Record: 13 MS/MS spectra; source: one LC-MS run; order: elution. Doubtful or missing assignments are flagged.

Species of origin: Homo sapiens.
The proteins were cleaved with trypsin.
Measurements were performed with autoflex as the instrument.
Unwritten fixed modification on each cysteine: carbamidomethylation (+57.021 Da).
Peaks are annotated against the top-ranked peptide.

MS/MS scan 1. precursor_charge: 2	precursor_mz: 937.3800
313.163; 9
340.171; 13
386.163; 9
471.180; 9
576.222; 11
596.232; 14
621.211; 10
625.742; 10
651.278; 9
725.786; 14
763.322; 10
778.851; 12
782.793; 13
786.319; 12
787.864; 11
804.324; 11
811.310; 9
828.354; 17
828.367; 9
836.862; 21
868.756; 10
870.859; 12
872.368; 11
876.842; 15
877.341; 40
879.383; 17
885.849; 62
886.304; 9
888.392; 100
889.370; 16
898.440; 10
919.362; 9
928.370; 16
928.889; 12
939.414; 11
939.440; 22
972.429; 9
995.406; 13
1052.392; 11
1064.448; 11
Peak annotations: 995.406 y9, 763.322 y15 2+, 879.383 b10, 1064.448 b12, 576.222 b7-H2O, 804.324 b9-H2O, 888.392 precursor-H3PO4 2+, 928.370 precursor-H2O 2+
Top candidate: SSSSTGSEVGGQSTGS(ph)NHK
Probability: 30%
Lower-ranked matches: SSSSTGSEVGGQST(ph)GSNHK - 15%; SSSSTGSEVGGQS(ph)TGSNHK - 15%; something else - 40%
The fragments leave the site open.
Observed mass: 1872.745 Da

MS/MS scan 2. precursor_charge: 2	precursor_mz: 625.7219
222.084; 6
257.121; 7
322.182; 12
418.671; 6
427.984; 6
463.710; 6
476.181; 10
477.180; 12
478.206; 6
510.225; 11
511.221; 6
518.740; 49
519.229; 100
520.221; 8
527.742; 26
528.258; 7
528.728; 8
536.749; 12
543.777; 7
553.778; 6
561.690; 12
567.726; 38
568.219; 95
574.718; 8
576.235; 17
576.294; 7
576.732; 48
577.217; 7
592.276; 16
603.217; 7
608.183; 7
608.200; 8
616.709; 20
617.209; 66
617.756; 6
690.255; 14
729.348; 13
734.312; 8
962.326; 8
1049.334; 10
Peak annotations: 322.182 y2, 603.217 y4, 690.255 y5, 561.690 y9 2+, 257.121 b3, 592.276 y5-H3PO4, 729.348 y6-H3PO4, 477.180 y8-H3PO4 2+, 576.732 precursor-H3PO4 2+, 616.709 precursor-H2O 2+, 617.209 precursor-NH3 2+
Top candidate: QAGS(ph)HSNS(ph)FR
Probability: 80%
Lower-ranked matches: QAGS(ph)HS(ph)NSFR - 20%
The fragments leave the site open.
Observed mass: 1249.429 Da

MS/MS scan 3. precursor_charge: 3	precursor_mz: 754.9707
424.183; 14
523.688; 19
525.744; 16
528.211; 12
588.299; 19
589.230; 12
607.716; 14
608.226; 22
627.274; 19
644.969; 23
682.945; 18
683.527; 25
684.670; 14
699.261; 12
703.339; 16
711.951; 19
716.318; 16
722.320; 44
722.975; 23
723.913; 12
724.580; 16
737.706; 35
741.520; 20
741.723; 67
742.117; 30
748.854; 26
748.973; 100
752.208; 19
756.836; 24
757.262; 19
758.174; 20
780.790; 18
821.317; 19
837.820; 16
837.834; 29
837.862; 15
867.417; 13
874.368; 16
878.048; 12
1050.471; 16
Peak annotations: 588.299 y5, 703.339 y6, 1050.471 y9, 525.744 y9 2+, 837.834 y14 2+, 682.945 y17 3+, 699.261 b12 2+, 780.790 b13 2+, 722.320 precursor-H3PO4 3+, 748.973 precursor-H2O 3+
Top candidate: ESDKEDGRES(ph)PSYDTPSQR
Probability: 85%
Lower-ranked matches: something else - 15%
Molecular formula: C87H136N27O42P
Observed mass: 2261.890 Da

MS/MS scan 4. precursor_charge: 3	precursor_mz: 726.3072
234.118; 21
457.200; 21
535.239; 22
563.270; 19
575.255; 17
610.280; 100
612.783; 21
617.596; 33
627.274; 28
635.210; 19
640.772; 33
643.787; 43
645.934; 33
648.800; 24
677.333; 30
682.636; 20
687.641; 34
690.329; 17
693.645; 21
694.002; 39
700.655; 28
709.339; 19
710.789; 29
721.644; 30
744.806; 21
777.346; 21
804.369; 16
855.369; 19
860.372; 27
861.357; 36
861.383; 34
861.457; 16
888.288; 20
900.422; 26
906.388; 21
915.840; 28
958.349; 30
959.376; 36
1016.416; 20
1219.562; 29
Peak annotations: 1219.562 y11, 610.280 y11 2+, 861.357 y15 2+, 690.329 b6, 777.346 b7, 958.349 b8, 640.772 b11 2+, 915.840 b16 2+, 535.239 b5-H2O, 860.372 b8-H3PO4, 693.645 precursor-H3PO4 3+
Top candidate: (pyro)-QSEKPHST(ph)PPQSCTSDLSK
Probability: 75%
Lower-ranked matches: (pyro)-QSEKPHS(ph)TPPQSCTSDLSK - 5%; something else - 20%
The fragments leave the site open.
Observed mass: 2175.900 Da

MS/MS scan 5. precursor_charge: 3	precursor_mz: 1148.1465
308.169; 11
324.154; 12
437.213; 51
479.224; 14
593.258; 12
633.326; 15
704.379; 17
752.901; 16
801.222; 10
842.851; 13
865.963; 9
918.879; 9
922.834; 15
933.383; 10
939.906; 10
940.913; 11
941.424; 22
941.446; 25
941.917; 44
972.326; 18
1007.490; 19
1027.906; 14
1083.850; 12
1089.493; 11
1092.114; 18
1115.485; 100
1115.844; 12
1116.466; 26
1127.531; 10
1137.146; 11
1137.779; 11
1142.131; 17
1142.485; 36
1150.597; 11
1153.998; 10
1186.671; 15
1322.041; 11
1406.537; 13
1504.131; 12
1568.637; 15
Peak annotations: no assignments
Top candidate: no peptide assigned
Observed mass: 3441.418 Da

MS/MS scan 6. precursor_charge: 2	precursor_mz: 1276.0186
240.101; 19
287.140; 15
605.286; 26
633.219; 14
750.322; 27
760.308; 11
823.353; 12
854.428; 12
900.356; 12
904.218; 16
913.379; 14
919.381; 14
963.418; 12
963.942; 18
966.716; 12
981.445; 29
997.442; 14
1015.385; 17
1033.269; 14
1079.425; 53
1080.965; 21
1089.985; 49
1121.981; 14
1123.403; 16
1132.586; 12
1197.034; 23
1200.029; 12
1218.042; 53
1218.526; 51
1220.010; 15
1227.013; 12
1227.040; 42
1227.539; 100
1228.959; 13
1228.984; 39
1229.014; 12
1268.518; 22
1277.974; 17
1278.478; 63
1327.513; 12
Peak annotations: 854.428 y7, 287.140 y2-NH3, 997.442 y20-H3PO4 2+, 1227.040 precursor-H3PO4 2+, 1227.539 precursor-H3PO4 2+ iso1
Top candidate: SSTPSSPTGTSSSDS(ph)GGHHIGWGER
Probability: 15%
Lower-ranked matches: S(ph)STPSSPTGTSSSDSGGHHIGWGER - 10%; SSTPSSPTGTSSS(ph)DSGGHHIGWGER - 10%; SSTPSSPTGTSS(ph)SDSGGHHIGWGER - 5%; something else - 60%
The fragments leave the site open.
Observed mass: 2550.023 Da

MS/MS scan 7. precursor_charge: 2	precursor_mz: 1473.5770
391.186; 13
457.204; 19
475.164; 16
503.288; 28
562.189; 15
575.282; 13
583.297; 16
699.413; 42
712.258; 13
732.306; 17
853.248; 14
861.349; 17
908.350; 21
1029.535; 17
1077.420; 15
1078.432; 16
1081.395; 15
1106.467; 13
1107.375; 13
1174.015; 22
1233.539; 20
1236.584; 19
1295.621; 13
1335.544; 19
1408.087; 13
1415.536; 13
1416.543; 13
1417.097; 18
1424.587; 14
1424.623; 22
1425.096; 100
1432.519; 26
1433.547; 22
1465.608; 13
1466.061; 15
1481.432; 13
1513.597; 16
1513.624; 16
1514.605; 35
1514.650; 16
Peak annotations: 503.288 y4, 699.413 y6, 1029.535 y9, 1295.621 y11, 732.306 b6, 861.349 b7, 1077.420 b9, 1174.015 y20-H3PO4 2+, 1424.587 precursor-H3PO4 2+, 475.164 internal DEET, 1078.432 b9 iso1
Top candidate: KDEETEESEYDS(ph)EHENSEPVTNIR
Probability: 65%
Lower-ranked matches: KDEETEESEY(ph)DSEHENSEPVTNIR - 15%; KDEETEES(ph)EYDSEHENSEPVTNIR - 10%
The fragments leave the site open.
Observed mass: 2945.139 Da

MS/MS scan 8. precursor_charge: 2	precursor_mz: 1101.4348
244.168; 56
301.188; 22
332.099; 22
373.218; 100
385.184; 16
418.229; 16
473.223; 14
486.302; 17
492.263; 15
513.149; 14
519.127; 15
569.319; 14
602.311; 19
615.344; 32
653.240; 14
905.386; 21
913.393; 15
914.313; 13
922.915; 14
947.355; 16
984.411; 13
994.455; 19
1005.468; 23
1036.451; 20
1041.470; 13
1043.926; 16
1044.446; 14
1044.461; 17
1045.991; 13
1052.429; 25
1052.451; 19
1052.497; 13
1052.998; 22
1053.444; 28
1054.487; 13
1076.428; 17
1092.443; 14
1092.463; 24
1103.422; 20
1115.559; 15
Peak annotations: no assignments
Top candidate: none found
Observed mass: 2200.855 Da

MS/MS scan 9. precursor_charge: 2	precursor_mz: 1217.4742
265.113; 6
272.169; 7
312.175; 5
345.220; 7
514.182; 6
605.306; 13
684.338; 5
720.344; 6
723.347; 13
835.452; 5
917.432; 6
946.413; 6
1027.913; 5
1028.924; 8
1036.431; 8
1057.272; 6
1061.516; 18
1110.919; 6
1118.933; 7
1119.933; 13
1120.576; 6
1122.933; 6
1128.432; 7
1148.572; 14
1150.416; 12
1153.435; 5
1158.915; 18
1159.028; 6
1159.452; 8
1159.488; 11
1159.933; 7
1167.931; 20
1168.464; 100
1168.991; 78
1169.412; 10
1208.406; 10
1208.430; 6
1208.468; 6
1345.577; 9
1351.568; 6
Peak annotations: 312.175 y2, 1061.516 y8, 1148.572 y9, 1036.431 y17-H3PO4 2+, 1168.464 precursor-H3PO4 2+, 1208.468 precursor-H2O 2+
Top candidate: TYS(ph)ECEDGTYSPEISWHHR
Probability: 35%
Lower-ranked matches: TYSECEDGTYS(ph)PEISWHHR - 10%; TYSECEDGT(ph)YSPEISWHHR - 10%; something else - 45%
The fragments leave the site open.
Observed mass: 2432.934 Da

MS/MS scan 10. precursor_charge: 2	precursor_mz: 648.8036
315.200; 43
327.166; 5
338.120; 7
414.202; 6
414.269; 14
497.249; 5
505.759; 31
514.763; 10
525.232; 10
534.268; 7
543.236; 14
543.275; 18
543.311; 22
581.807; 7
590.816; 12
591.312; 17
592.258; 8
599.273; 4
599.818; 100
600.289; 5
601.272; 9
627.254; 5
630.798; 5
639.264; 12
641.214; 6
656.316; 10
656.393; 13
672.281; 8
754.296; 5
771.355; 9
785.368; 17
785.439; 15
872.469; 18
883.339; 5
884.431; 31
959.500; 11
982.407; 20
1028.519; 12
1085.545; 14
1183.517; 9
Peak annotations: 315.200 y3, 414.269 y4, 543.311 y5, 656.393 y6, 785.439 y7, 872.469 y8, 959.500 y9, 1183.517 y11, 592.258 y11 2+, 641.214 b6, 754.296 b7, 883.339 b8, 982.407 b9, 1028.519 y10-H3PO4, 514.763 y10-H3PO4 2+, 1085.545 y11-H3PO4, 543.275 y11-H3PO4 2+, 327.166 b4-H3PO4, 543.236 b6-H3PO4, 656.316 b7-H3PO4, 785.368 b8-H3PO4, 884.431 b9-H3PO4, 599.818 precursor-H3PO4 2+
Top candidate: LGS(ph)SSEIEVPAK
Probability: 95%
Lower-ranked matches: LGSS(ph)SEIEVPAK - 5%
The fragments leave the site open.
Molecular formula: C52H90N13O23P
Observed mass: 1295.593 Da

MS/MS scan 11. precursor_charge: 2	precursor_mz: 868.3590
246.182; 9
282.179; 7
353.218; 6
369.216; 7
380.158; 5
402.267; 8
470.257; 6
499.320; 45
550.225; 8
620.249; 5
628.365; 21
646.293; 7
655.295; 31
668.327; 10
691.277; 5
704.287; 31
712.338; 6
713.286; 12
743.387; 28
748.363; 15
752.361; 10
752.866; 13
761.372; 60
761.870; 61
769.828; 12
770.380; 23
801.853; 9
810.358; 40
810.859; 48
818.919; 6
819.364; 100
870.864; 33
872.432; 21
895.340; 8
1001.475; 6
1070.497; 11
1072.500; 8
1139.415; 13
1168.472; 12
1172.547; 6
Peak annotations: 246.182 y2, 402.267 y4, 499.320 y5, 628.365 y6, 743.387 y7, 872.432 y8, 1001.475 y9, 1168.472 y10, 380.158 b3, 1070.497 y10-H3PO4, 713.286 y13-H3PO4 2+, 769.828 y14-H3PO4 2+, 282.179 b3-H3PO4, 369.216 b4-H3PO4, 470.257 b5-H3PO4, 550.225 b5-H2O, 895.340 b8-H3PO4, 1139.415 b10-H3PO4, 819.364 precursor-H3PO4 2+, 353.218 internal PGVV
Top candidate: VLS(ph)STS(ph)EEDEPGVVK
Probability: 90%
Lower-ranked matches: VLSS(ph)TS(ph)EEDEPGVVK - 10%
The fragments leave the site open.
Molecular formula: C66H112N16O34P2
Observed mass: 1734.703 Da

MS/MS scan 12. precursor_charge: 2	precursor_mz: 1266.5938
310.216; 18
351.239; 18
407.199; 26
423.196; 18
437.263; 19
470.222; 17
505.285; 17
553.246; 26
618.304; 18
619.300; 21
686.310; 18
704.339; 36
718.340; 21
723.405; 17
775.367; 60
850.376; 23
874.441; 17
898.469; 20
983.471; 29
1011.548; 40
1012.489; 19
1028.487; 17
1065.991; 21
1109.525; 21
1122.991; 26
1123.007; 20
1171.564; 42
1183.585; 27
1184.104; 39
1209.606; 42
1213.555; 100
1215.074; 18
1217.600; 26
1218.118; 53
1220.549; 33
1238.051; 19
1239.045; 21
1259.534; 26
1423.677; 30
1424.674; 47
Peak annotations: 704.339 y8, 775.367 y9, 874.441 y10, 1423.677 y15, 1028.487 y21 2+, 1109.525 b10, 686.310 y8-H2O, 898.469 b9-H3PO4, 1011.548 b10-H3PO4, 1217.600 precursor-H3PO4 2+, 1424.674 y15 iso1
Top candidate: S(ph)PVIGSEVFLPNSNHVASGAGEAGR
Probability: 90%
Lower-ranked matches: none
Molecular formula: C105H167N32O39P
Observed mass: 2531.173 Da

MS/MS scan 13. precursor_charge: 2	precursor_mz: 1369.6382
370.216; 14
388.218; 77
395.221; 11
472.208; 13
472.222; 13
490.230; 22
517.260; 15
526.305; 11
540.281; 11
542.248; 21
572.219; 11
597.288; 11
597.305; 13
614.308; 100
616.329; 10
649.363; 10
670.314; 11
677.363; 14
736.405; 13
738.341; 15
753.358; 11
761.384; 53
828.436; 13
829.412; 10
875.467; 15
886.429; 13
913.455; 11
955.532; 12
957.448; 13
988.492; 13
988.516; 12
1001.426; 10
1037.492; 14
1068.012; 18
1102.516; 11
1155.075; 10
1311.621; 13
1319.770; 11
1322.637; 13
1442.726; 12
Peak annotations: 388.218 y4, 517.260 y5, 614.308 y6, 761.384 y7, 988.516 y9, 490.230 b5, 370.216 y4-H2O, 597.288 y6-NH3, 472.222 b5-H2O, 670.314 b7-H2O
Top candidate: VVGSM(ox)PTAGSAGS(ph)VPENLNLFPEPGSK
Probability: 35%
Lower-ranked matches: VVGSM(ox)PTAGS(ph)AGSVPENLNLFPEPGSK - 20%; VVGSM(ox)PT(ph)AGSAGSVPENLNLFPEPGSK - 5%; something else - 40%
The fragments leave the site open.
Observed mass: 2737.262 Da